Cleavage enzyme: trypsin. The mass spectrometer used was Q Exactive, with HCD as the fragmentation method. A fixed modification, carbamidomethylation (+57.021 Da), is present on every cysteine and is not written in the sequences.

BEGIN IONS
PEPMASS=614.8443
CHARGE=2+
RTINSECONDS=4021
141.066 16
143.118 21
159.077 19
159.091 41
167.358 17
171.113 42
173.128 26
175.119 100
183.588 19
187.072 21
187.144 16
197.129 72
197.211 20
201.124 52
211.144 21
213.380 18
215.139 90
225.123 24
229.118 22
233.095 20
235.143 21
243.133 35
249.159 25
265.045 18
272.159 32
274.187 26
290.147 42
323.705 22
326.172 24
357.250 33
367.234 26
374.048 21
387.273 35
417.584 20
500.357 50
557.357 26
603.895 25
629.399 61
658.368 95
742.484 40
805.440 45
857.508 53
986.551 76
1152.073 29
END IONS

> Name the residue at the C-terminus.
R = arginine.

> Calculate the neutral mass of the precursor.
Neutral mass = 2 × (m/z − 1.00728) = 1227.674 Da.

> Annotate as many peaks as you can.
175.119 [y1 +R], 274.187 [y2 +V], 387.273 [y3 +L], 500.357 [y4 +I], 629.399 [y5 +E], 742.484 [y6 +L], 857.508 [y7 +D], 986.551 [y8 +E], 243.133 [b2 +EL], 225.123 [b2-H2O], 215.139 [a2]

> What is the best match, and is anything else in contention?
ELEDLEILVR
Posterior probability: 99%

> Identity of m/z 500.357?
The ion observed at m/z 500.357 is y4. It represents the last 4 residues (ILVR), charge 1+.

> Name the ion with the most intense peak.
That peak, m/z 175.119, is y1: the last residue (R), charge 1+.

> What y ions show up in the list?
y1, y2, y3, y4, y5, y6, y7 and y8.